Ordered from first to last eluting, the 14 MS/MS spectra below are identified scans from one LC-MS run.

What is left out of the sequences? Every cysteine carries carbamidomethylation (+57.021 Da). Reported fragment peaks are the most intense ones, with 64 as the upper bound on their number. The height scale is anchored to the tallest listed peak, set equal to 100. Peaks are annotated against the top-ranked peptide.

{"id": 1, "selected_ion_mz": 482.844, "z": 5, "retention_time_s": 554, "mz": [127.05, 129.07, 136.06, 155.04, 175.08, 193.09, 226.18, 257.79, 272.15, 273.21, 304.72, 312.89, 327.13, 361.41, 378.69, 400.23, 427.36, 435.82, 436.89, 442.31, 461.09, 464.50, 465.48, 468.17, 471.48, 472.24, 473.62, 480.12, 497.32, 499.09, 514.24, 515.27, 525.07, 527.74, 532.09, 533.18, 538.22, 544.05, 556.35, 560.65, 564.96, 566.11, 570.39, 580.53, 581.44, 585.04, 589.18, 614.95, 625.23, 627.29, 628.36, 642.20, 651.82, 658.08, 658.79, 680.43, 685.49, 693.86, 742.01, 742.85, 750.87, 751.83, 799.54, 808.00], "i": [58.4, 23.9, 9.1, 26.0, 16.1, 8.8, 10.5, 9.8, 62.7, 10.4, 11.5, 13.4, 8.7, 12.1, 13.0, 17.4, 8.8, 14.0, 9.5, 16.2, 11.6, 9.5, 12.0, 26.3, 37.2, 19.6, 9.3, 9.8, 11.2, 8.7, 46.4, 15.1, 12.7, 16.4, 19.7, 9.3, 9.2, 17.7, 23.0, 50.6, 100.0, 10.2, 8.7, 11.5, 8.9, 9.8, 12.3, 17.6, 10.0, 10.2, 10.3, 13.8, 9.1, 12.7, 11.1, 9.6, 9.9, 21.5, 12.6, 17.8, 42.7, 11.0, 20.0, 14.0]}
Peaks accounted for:
175.08  y(1)
272.15  y(2)
400.23  y(3)
514.24  y(4)
257.79  y(4)(2+)
471.48  y(8)(2+)
627.29  y(11)(2+)
155.04  b(2)
327.13  b(6)(2+)
127.05  a(2)
136.06  imm(Y)
515.27  y(4) 13C
Possible sequences:
1. GPMRPNQGYRPQSANNQNKPR (99%)
Molecular formula: C99H160N38O31S
Backbone bonds with an ion: 8 of 20
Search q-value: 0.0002

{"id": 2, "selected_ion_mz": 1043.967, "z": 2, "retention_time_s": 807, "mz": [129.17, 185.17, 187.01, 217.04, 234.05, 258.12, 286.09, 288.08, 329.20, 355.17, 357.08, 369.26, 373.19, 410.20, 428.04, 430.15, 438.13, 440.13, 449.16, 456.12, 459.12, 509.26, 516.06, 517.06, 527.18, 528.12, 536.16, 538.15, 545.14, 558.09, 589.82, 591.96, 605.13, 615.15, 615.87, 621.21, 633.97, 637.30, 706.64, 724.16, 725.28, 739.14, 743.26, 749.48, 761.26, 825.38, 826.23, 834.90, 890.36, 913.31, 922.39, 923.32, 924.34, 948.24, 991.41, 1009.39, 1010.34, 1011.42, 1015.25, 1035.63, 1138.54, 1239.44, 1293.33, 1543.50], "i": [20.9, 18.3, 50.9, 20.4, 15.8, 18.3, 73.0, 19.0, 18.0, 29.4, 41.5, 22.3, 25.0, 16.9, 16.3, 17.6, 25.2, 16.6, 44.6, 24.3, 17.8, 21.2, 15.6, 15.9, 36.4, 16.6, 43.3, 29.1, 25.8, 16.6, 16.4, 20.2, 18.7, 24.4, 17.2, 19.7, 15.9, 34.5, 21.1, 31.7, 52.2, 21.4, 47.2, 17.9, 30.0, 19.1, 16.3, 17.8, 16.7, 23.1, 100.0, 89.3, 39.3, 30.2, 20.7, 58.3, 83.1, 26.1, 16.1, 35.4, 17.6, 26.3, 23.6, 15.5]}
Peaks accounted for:
234.05  y(2)
449.16  y(4)
536.16  y(5)
637.30  y(6)
724.16  y(7)
825.38  y(8)
922.39  y(9)
1009.39  y(10)
1138.54  y(11)
1239.44  y(12)
187.01  b(2)
286.09  b(3)
373.19  b(4)
545.14  b(6)
761.26  b(8)
217.04  y(2)-NH3
991.41  y(10)-H2O
355.17  b(4)-H2O
456.12  b(5)-H2O
527.18  b(6)-H2O
615.15  b(7)-NH3
743.26  b(8)-H2O
258.12  a(3)
528.12  b(6)-H2O 13C
Possible sequences:
1. DAVSTASESTESPTSTSSQSK (99%)
Molecular formula: C81H135N23O41
Backbone bonds with an ion: 15 of 20
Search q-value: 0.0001

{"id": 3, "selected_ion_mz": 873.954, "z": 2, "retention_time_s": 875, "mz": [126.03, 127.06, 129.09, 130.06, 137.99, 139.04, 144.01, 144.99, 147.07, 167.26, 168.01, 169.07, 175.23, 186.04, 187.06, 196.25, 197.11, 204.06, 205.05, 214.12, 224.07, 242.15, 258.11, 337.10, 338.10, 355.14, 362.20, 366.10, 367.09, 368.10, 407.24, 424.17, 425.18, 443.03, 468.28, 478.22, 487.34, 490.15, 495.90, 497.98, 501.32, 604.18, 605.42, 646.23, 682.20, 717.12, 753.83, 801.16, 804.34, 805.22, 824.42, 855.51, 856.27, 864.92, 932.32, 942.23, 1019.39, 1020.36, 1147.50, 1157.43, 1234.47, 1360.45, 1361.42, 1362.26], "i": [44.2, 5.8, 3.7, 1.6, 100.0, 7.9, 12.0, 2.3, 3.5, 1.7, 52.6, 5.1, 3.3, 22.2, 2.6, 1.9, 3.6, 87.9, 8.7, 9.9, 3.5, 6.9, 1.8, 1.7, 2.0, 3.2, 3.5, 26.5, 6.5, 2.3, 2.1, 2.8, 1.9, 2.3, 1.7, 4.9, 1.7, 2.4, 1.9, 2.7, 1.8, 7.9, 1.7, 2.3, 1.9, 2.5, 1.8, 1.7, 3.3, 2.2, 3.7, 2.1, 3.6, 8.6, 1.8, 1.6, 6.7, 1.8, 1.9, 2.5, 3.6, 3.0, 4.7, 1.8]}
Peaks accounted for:
147.07  y(1)
362.20  y(3)
490.15  y(4)
604.18  y(5)
804.34  y(7)
1019.39  y(9)
1234.47  y(11)
242.15  b(2)
355.14  b(3)
129.09  y(1)-H2O
224.07  b(2)-H2O
337.10  b(3)-H2O
338.10  b(3)-NH3
424.17  b(4)-H2O
214.12  a(2)
864.92  parent-H2O(2+)
805.22  y(7) 13C
1020.36  y(9) 13C
Possible sequences:
1. QILSASQSQSINQSQK (90%)
Molecular formula: C71H123N23O28
Backbone bonds with an ion: 9 of 15
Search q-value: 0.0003

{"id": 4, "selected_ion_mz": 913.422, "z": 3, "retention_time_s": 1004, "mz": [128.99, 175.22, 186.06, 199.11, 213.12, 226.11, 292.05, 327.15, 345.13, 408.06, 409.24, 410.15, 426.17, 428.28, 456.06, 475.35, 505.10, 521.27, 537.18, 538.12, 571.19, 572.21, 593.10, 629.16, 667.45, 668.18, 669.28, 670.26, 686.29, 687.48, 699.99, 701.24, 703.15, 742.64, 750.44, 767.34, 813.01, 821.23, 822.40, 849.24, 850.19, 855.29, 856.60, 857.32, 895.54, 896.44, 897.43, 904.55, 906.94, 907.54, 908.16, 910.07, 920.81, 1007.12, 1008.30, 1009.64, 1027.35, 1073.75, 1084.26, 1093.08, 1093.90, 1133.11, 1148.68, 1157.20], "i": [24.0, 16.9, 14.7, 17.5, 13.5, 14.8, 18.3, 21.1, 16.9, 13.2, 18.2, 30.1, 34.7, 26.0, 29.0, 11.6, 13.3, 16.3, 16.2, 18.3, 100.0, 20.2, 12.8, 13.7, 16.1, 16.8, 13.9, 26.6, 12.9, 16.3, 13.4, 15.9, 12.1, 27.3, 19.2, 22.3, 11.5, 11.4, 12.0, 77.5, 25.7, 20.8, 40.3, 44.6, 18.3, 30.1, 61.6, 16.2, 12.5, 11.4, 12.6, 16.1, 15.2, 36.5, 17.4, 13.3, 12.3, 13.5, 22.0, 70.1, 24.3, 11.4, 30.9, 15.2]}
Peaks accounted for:
345.13  y(3)
571.19  y(5)
670.26  y(6)
855.29  y(8)
428.28  y(8)(2+)
857.32  y(16)(2+)
920.81  y(17)(2+)
1007.12  y(19)(2+)
1093.08  y(21)(2+)
1157.20  y(22)(2+)
199.11  b(2)
426.17  b(4)
1133.11  b(22)(2+)
537.18  b(5)-NH3
327.15  b(3) or y(3)-H2O
907.54  parent-H2O(3+)
572.21  y(5) 13C
Possible sequences:
1. TPQVQGDGDQPDQDADTDGKVPEVAR (99%)
Molecular formula: C111H176N34O47
Backbone bonds with an ion: 11 of 25
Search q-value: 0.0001

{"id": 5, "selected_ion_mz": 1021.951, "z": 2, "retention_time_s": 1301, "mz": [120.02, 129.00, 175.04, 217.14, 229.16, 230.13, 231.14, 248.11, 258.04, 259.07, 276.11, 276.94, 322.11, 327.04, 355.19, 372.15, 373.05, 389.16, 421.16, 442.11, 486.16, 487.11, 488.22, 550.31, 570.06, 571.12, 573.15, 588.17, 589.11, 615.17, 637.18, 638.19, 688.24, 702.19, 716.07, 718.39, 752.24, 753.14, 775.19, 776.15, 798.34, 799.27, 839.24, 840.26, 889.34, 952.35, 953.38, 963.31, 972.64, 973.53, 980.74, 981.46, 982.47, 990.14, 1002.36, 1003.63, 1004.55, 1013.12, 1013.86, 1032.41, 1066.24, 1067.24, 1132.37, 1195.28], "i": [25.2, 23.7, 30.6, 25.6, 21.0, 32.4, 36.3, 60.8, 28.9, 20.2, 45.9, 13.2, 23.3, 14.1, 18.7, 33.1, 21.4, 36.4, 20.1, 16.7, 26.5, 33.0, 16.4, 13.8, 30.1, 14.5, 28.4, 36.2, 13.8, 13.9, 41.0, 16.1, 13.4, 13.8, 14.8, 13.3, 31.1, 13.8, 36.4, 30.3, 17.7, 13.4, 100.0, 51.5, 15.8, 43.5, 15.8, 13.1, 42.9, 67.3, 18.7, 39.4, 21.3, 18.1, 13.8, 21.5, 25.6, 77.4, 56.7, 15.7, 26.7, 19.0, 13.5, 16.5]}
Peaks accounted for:
175.04  y(1)
322.11  y(2)
421.16  y(3)
550.31  y(4)
637.18  y(5)
752.24  y(6)
839.24  y(7)
952.35  y(8)
276.11  b(2)
389.16  b(3)
258.04  b(2)-H2O
372.15  b(3)-NH3
486.16  b(4)-H2O
487.11  b(4)-NH3
588.17  b(5)-NH3
248.11  a(2)
1013.12  parent-H2O(2+)
1013.86  parent-NH3(2+)
120.02  imm(F)
589.11  b(5)-NH3 13C
638.19  y(5) 13C
753.14  y(6) 13C
840.26  y(7) 13C
953.38  y(8) 13C
Possible sequences:
1. QFLDTQDENISDSEVM[+15.9949]R (99%)
Molecular formula: C83H131N23O35S
Backbone bonds with an ion: 10 of 16
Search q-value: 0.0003

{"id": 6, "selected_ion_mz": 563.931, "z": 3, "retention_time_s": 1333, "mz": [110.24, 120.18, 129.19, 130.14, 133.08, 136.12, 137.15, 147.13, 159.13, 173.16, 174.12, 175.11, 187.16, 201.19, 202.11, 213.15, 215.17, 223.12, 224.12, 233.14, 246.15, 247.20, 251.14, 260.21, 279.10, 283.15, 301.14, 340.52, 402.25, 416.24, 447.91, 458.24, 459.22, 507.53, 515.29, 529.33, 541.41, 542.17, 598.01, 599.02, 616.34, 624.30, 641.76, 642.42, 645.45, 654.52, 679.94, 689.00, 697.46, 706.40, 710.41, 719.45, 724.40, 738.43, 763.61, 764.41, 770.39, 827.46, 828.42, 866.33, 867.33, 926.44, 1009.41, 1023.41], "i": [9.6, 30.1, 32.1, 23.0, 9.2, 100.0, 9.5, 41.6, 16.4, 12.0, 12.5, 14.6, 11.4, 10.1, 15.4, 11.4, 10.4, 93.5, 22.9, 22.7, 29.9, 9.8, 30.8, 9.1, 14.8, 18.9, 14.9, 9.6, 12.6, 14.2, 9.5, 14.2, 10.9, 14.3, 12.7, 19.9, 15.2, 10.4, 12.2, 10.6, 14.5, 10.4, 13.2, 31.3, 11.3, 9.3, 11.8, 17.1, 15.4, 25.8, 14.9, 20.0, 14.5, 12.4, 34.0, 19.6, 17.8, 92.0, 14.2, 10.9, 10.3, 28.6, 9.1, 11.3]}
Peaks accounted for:
147.13  y(1)
260.21  y(2)
187.16  y(3)(2+)
447.91  y(7)(2+)
1009.41  y(8)
641.76  y(10)(2+)
706.40  y(11)(2+)
279.10  b(2)
129.19  y(1)-H2O
251.14  a(2)
763.61  b(12)-H2O(2+) or y(12)(2+)
136.12  imm(Y)
Possible sequences:
1. YDECLDSYRDIIK (99%)
Molecular formula: C73H112N18O26S
Backbone bonds with an ion: 7 of 12
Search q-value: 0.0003

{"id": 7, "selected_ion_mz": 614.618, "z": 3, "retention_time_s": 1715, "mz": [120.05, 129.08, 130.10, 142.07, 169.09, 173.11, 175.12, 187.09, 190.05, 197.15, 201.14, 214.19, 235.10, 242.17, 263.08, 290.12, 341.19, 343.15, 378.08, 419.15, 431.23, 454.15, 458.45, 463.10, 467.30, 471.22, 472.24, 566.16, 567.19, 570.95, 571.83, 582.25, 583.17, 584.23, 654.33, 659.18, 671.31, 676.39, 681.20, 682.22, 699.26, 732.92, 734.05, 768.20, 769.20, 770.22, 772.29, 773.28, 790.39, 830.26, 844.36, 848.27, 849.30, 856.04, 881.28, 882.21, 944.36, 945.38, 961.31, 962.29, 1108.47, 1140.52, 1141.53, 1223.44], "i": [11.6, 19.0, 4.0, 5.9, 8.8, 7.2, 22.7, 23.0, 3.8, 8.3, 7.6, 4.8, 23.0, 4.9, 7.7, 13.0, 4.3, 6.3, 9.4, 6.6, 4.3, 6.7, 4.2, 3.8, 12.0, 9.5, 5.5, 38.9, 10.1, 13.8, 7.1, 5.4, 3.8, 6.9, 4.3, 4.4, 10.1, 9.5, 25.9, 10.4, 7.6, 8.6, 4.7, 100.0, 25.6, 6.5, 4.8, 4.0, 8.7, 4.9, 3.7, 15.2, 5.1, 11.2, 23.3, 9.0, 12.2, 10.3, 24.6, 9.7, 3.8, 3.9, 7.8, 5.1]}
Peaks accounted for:
175.12  y(1)
290.12  y(2)
419.15  y(3)
566.16  y(4)
681.20  y(5)
341.19  y(5)(2+)
768.20  y(6)
881.28  y(7)
1108.47  y(9)
1223.44  y(10)
676.39  y(11)(2+)
732.92  y(12)(2+)
790.39  y(13)(2+)
856.04  y(14)(2+)
570.95  y(14)(3+)
263.08  b(2)
378.08  b(3)
848.27  b(7)
961.31  b(8)
830.26  b(7)-H2O
944.36  b(8)-NH3
235.10  a(2)
463.10  a(4)
120.05  imm(F)
567.19  y(4) 13C
682.22  y(5) 13C
769.20  y(6) 13C
849.30  b(7) 13C
882.21  y(7) 13C
962.29  b(8) 13C
Possible sequences:
1. MMDLKDNLISDFEDR (99%)
Molecular formula: C77H124N20O28S2
Backbone bonds with an ion: 14 of 14
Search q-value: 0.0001

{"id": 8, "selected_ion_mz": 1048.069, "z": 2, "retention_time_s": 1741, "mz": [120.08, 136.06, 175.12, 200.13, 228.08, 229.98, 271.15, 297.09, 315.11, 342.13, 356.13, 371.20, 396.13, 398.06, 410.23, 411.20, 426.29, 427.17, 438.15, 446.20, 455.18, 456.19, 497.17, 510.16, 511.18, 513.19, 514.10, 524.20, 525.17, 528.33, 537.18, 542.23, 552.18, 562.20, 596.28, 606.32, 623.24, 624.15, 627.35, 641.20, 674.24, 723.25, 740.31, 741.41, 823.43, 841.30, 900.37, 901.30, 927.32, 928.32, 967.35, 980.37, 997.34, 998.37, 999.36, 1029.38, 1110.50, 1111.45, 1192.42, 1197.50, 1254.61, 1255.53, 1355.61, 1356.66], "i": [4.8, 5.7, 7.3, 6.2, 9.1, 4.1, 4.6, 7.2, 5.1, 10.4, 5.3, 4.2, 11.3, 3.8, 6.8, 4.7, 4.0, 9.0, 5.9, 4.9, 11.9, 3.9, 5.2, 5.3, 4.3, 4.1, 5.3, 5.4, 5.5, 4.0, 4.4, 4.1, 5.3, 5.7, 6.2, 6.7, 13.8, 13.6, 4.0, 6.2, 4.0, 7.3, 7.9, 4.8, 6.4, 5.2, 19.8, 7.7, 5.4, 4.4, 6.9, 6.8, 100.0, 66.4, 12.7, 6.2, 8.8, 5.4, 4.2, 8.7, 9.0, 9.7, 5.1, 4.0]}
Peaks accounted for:
175.12  y(1)
562.20  y(4)
900.37  y(8)
997.34  y(9)
1110.50  y(10)
1197.50  y(11)
1254.61  y(12)
1355.61  y(13)
228.08  b(3)
342.13  b(4)
455.18  b(5)
542.23  b(6)
641.20  b(7)
740.31  b(8)
841.30  b(9)
980.37  y(9)-NH3
438.15  b(5)-NH3
524.20  b(6)-H2O
525.17  b(6)-NH3
623.24  b(7)-H2O
723.25  b(8)-NH3
823.43  b(9)-H2O
967.35  b(11)-H2O
200.13  a(3)
427.17  a(5)
456.19  b(5) 13C
741.41  b(8) 13C
901.30  y(8) 13C
998.37  y(9) 13C
1111.45  y(10) 13C
1356.66  y(13) 13C
Possible sequences:
1. AGVNISVVTGSLPPAAVQQMR (99%)
Molecular formula: C90H155N27O28S
Backbone bonds with an ion: 13 of 20
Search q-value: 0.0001

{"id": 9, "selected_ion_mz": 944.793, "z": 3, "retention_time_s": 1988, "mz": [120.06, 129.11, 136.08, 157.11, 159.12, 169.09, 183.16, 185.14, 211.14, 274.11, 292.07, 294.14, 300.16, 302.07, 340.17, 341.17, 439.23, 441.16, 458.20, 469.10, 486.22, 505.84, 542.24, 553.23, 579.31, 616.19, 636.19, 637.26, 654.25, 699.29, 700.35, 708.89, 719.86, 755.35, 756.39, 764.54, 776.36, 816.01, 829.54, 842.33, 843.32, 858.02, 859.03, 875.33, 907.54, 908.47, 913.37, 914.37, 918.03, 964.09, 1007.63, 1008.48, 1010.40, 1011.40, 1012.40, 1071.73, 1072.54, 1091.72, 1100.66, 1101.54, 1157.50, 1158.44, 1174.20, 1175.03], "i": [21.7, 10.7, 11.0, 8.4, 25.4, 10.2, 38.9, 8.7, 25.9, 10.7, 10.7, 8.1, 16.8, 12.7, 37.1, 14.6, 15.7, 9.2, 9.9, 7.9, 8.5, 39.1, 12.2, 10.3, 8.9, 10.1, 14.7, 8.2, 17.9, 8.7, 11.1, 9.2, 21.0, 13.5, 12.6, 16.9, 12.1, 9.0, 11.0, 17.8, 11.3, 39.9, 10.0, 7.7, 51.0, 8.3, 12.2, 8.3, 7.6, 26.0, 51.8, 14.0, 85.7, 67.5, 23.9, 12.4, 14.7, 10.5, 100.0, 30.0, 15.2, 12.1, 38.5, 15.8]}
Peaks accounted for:
719.86  y(11)(2+)
776.36  y(12)(2+)
858.02  y(13)(2+)
907.54  y(14)(2+)
964.09  y(15)(2+)
1007.63  y(16)(2+)
1100.66  y(18)(2+)
1174.20  y(19)(2+)
185.14  b(2)
300.16  b(3)
486.22  b(4)
469.10  b(4)-NH3
458.20  a(4)
157.11  a(2) or y(1)-H2O
120.06  imm(F)
136.08  imm(Y)
159.12  imm(W)
Possible sequences:
1. ALDWFGESLVYLPQYERPEYNSR (98%)
Molecular formula: C131H186N32O39
Backbone bonds with an ion: 10 of 22
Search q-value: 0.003

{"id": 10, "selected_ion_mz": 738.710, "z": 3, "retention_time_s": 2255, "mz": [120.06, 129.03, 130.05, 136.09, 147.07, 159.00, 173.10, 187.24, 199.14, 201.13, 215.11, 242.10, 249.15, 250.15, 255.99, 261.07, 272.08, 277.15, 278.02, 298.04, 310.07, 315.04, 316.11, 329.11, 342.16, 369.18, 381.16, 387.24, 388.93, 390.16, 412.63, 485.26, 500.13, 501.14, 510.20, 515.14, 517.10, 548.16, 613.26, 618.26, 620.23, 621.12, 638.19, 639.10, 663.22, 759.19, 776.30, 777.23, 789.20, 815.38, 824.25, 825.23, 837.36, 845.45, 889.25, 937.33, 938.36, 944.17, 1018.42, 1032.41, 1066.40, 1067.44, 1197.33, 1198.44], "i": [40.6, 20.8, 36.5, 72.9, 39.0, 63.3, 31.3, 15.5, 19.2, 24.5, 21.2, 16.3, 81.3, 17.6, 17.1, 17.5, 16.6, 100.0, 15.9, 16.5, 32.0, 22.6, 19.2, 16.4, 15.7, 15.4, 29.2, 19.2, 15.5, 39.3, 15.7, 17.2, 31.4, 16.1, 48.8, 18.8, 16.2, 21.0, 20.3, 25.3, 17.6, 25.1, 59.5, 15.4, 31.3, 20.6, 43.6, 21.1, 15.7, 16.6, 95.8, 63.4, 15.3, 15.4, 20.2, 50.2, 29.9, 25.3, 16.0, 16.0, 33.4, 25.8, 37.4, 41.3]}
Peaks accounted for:
147.07  y(1)
310.07  y(2)
381.16  y(3)
510.20  y(4)
638.19  y(5)
824.25  y(6)
412.63  y(6)(2+)
937.33  y(7)
1066.40  y(8)
1197.33  y(9)
663.22  y(10)(2+)
277.15  b(2)
390.16  b(3)
618.26  b(5)
776.30  b(7)
889.25  b(8)
129.03  y(1)-H2O
620.23  y(5)-H2O
485.26  b(4)-H2O
500.13  b(9)-H2O(2+)
249.15  a(2)
136.09  imm(Y)
159.00  imm(W)
639.10  y(5) 13C
777.23  b(7) 13C
825.23  y(6) 13C
938.36  y(7) 13C
1067.44  y(8) 13C
Possible sequences:
1. LYLLDSAIQMELWQEAYK (99%)
Molecular formula: C103H156N22O30S
Backbone bonds with an ion: 14 of 17
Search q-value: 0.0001

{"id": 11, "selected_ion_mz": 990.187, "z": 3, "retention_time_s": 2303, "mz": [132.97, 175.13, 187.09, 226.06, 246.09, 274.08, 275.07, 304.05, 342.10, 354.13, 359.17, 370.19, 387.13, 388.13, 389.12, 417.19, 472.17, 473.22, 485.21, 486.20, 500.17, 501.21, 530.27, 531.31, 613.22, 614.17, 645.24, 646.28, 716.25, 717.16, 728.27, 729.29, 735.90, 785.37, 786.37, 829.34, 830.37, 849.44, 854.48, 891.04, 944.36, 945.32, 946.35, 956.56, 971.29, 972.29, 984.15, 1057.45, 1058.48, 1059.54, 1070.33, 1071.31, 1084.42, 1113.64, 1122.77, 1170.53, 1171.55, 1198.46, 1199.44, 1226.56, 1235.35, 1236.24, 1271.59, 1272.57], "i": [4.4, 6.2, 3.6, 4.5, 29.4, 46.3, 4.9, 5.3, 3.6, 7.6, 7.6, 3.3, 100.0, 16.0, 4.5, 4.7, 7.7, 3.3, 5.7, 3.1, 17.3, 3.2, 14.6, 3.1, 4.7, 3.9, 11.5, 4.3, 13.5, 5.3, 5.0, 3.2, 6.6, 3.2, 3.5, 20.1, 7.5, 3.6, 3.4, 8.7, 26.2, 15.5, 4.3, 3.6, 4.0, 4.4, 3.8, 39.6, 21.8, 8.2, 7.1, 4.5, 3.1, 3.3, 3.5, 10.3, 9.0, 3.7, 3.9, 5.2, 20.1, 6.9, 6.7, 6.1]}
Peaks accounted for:
175.13  y(1)
304.05  y(2)
417.19  y(3)
530.27  y(4)
645.24  y(5)
716.25  y(6)
829.34  y(7)
944.36  y(8)
1057.45  y(9)
1170.53  y(10)
1271.59  y(11)
1235.35  y(21)(2+)
274.08  b(2)
387.13  b(3)
500.17  b(4)
735.90  b(12)(2+)
849.44  b(14)(2+)
956.56  b(16)(2+)
1070.33  b(18)(2+)
891.04  b(15)-H2O(2+)
132.97  a(1)
246.09  a(2)
472.17  a(4)
388.13  b(3) 13C
501.21  b(4) 13C
531.31  y(4) 13C
646.28  y(5) 13C
717.16  y(6) 13C
830.37  y(7) 13C
945.32  y(8) 13C
1171.55  y(10) 13C
1272.57  y(11) 13C
Possible sequences:
1. CLLLPQQMKDENVQTIIDLADILER (99%)
Molecular formula: C128H218N34O42S2
Backbone bonds with an ion: 15 of 24
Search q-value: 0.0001

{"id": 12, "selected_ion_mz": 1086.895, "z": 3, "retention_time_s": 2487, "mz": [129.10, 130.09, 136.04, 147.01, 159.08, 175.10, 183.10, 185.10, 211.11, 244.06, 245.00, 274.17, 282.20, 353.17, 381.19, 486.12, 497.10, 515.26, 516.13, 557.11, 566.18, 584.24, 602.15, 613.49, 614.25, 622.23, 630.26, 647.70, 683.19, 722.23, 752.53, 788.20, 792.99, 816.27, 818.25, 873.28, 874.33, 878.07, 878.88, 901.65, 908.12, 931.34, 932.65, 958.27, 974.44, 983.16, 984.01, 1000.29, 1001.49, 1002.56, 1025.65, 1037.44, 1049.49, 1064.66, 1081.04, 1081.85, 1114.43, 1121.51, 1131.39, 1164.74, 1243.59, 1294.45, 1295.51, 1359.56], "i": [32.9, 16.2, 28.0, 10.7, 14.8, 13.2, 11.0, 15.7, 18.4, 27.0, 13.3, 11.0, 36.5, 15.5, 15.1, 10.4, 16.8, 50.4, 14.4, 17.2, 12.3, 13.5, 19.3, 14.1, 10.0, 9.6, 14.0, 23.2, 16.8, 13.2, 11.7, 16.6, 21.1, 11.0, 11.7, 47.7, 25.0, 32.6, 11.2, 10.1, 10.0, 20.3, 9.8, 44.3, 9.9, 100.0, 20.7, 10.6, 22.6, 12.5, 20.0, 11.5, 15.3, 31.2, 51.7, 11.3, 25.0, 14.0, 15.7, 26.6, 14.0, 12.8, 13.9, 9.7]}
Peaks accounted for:
175.10  y(1)
630.26  y(5)
873.28  y(7)
1001.49  y(8)
1243.59  y(10)
792.99  y(13)(2+)
878.07  y(15)(2+)
983.16  y(17)(2+)
1064.66  y(18)(2+)
1164.74  y(20)(2+)
958.27  y(25)(3+)
1025.65  y(27)(3+)
1049.49  y(28)(3+)
185.10  b(2)
602.15  b(6)
816.27  b(8)
931.34  b(9)
1131.39  b(11)
566.18  b(11)(2+)
1294.45  b(12)
647.70  b(12)(2+)
584.24  b(6)-H2O
683.19  b(7)-H2O
244.06  a(3)
515.26  y(4) or b(5)
788.20  b(15)(2+) or a(8)
1114.43  y(9) or b(11)-NH3
1081.04  parent-H2O(3+)
136.04  imm(Y)
874.33  y(7) 13C
1002.56  y(8) 13C
Possible sequences:
1. [+42.0106]-AASDKSVDDSLYPIAVLIDELKNEDVQLR (99%)
Molecular formula: C142H232N36O51
Backbone bonds with an ion: 15 of 28
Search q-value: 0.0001

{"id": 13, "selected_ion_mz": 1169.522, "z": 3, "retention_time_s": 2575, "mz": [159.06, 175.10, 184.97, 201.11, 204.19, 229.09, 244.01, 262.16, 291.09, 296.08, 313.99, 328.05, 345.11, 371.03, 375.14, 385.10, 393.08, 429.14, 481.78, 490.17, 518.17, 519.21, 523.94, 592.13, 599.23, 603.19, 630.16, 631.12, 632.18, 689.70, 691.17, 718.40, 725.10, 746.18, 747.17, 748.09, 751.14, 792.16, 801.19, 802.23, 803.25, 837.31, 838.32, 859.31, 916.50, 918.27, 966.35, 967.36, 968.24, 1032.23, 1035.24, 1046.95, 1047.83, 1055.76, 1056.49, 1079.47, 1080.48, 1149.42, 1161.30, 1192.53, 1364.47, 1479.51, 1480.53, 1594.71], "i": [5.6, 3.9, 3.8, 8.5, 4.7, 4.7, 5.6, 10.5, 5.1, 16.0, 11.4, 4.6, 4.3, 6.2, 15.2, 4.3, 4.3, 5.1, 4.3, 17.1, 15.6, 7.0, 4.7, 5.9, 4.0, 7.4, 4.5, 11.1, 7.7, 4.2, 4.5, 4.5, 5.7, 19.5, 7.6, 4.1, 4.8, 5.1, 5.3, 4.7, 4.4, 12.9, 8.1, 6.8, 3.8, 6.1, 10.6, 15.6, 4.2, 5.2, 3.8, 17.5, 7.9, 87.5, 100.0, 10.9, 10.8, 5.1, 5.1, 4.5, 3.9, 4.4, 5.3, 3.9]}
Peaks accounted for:
204.19  y(2)
291.09  y(3)
592.13  y(6)
691.17  y(7)
518.17  y(10)(2+)
1149.42  y(11)
746.18  y(14)(2+)
1046.95  y(19)(2+)
244.01  b(2)
375.14  b(3)
801.19  b(7)
345.11  y(4)-NH3
1055.76  b(18)-H2O(2+)
159.06  imm(W)
Possible sequences:
1. QDMPDDVPAMEWWDSVILTQDLETVDDASGK (90%)
Molecular formula: C151H228N36O56S2
Backbone bonds with an ion: 11 of 30
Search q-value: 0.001

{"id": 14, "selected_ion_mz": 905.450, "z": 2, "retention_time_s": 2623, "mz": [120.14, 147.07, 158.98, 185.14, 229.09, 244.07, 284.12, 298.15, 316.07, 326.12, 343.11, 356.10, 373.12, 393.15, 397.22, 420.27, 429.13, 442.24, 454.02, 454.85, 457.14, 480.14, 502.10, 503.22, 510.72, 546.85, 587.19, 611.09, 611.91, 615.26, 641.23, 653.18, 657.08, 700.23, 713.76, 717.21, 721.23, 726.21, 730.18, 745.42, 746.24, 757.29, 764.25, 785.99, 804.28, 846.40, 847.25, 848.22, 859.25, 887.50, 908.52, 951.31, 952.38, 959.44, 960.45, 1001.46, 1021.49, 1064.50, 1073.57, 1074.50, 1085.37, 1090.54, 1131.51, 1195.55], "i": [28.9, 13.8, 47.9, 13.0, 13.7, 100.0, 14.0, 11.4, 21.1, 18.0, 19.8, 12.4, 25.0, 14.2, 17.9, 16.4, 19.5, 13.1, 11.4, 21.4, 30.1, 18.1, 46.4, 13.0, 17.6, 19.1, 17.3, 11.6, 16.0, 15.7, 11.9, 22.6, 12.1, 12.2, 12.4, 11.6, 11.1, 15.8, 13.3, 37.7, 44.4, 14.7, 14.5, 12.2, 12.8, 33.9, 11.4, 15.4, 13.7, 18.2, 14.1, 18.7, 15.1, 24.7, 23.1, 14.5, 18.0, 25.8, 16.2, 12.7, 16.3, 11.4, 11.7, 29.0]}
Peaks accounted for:
147.07  y(1)
244.07  y(2)
343.11  y(3)
457.14  y(4)
717.21  y(6)
951.31  y(8)
1064.50  y(9)
1195.55  y(10)
373.12  b(3)
502.10  b(4)
615.26  b(5)
746.24  b(6)
859.25  b(7)
326.12  y(3)-NH3
587.19  a(5)
120.14  imm(F)
503.22  b(4) 13C
Possible sequences:
1. DAWELMLSM[+15.9949]FLNVPK (99%)
Molecular formula: C83H128N18O23S2
Backbone bonds with an ion: 10 of 14
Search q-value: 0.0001

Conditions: The study's record names Drosophila melanogaster and Homo sapiens. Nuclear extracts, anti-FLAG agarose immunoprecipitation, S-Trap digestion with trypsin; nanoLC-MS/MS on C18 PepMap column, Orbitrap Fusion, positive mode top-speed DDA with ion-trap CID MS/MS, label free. Recorded for this sample: strain: S2. Proteins were subjected to digestion with trypsin. Instrument of acquisition: Orbitrap Fusion. MS2 resolution: low (0.5 m/z tolerance).